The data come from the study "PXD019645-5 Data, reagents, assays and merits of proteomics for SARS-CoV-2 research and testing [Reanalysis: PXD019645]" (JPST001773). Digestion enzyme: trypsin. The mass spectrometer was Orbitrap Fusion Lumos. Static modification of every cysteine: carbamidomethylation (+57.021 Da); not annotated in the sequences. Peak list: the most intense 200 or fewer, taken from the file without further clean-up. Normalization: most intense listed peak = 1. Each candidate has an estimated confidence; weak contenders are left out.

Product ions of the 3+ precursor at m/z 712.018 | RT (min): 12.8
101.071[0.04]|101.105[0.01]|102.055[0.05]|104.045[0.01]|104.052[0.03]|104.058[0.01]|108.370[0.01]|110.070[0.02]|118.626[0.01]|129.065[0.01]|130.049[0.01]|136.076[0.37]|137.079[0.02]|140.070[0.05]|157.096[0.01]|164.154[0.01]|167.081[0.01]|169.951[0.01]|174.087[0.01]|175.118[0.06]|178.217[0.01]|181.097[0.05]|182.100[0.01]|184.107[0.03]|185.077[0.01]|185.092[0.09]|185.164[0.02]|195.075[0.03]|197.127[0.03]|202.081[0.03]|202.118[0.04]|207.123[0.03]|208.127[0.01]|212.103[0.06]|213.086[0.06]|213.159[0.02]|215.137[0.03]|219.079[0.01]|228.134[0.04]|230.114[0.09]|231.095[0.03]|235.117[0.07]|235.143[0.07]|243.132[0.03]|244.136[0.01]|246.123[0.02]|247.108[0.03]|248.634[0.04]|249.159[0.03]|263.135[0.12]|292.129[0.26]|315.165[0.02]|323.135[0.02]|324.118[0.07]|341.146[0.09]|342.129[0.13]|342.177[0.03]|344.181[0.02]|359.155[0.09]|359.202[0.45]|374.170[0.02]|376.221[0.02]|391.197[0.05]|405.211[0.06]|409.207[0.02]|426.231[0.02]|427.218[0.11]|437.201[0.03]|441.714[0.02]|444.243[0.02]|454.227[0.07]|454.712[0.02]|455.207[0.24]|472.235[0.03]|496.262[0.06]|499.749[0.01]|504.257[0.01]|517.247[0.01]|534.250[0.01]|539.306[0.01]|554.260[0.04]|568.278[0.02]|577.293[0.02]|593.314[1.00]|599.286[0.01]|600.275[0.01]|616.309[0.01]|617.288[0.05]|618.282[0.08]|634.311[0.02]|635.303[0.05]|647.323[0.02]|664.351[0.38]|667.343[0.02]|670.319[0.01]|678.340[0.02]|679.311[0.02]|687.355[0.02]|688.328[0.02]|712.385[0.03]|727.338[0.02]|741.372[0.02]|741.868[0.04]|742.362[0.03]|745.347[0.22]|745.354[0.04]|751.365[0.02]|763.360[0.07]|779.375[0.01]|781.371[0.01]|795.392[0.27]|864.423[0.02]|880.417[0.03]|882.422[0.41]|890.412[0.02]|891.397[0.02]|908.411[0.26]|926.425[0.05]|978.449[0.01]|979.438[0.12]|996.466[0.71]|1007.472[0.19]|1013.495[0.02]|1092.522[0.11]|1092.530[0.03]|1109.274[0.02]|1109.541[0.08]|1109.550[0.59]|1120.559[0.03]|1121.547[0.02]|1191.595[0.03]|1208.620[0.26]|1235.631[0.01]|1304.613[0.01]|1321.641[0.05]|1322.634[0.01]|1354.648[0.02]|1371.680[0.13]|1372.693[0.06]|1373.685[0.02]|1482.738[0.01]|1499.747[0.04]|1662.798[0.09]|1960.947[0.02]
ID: QTEIYQYVLNSMAPHPSR (firm, 99%)
Molecular formula: C94H144N26O29S; Share of listed intensity explained: 82%; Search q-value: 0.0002
Peak labels: y5 = 593.31; y9 = 996.47; y10 = 1109.55; y3 = 359.20; y8 = 882.42; y6 = 664.35; immonium Y = 136.08; y7 = 795.39; y11 = 1208.62; b7-H2O = 908.41; internal YQ = 292.13; b4-NH3 = 455.21; b8-H2O = 1007.47; b3-NH3 = 342.13; y12 = 1371.68; y9-NH3 = 979.44; y10-NH3 = 1092.52; internal PS = 185.09; b3 = 359.16; y14 = 1662.80; b3-H2O = 341.15; b2 = 230.11; b5-NH3 = 618.28; b6 = 763.36; internal PH = 235.12; b4-H2O = 454.23; b2-NH3 = 213.09; y12 isotope = 1372.69; b2-H2O = 212.10; y1 = 175.12; y4 = 496.26; internal IYQ = 405.21; internal QYV = 391.20; b5-H2O = 617.29; immonium E = 102.06; b7 = 926.43; b11-H2O = 1321.64; b5 = 635.30; y13-NH3++ = 741.87; a1 = 101.07; internal LN = 228.13; y13 = 1499.75; y4++ = 248.63; internal YQYV = 554.26; b6-H2O = 745.35; a2 = 202.12; b4 = 472.24; immonium M = 104.05; internal TE = 231.10; y3-NH3 = 342.18; internal PH-CO = 207.12; b9-H2O = 1120.56; y11-NH3 = 1191.60; internal NS = 202.08; internal EI = 243.13; internal EI-CO = 215.14; internal VL-CO = 185.16; y12 2nd isotope = 1373.69; internal LNS = 315.17; internal TEI = 344.18; y8++ = 441.71; internal YVL = 376.22; immonium H = 110.07; y13-H2O++ = 741.37; b9-NH3 = 1121.55; immonium Y isotope = 137.08; internal IYQY = 568.28; internal VL = 213.16; y12-NH3 = 1354.65; a4 = 444.24; y6-NH3 = 647.32; y9-H2O = 978.45; internal PS-H2O = 167.08; internal SM = 219.08; b11-H2O isotope = 1322.63; internal PS-CO = 157.10; internal EI isotope = 244.14; internal NS-CO = 174.09